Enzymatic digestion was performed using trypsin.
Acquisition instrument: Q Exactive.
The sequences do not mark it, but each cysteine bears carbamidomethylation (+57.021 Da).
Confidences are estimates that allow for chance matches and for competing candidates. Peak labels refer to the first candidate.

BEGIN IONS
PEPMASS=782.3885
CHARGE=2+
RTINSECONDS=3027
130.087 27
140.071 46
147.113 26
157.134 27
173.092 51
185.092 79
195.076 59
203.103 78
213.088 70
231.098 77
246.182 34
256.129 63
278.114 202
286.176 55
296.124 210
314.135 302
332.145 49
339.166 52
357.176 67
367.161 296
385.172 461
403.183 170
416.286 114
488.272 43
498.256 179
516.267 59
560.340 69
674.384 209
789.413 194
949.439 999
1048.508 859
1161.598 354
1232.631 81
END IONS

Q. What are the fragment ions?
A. {"147.113": "y1", "246.182": "y2", "416.286": "y4", "560.340": "y6", "674.384": "y7", "789.413": "y8", "949.439": "y9", "1048.508": "y10", "1161.598": "y11", "1232.631": "y12", "231.098": "b2", "332.145": "b3", "403.183": "b4", "516.267": "b5", "130.087": "y1-NH3", "213.088": "b2-H2O", "314.135": "b3-H2O", "385.172": "b4-H2O", "498.256": "b5-H2O", "203.103": "a2", "488.272": "a5", "173.092": "int TA", "286.176": "int TAL"}

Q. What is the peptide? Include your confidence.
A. ETTALVCDNGSGLVK
Confidence: almost certain
Lower-ranked matches: none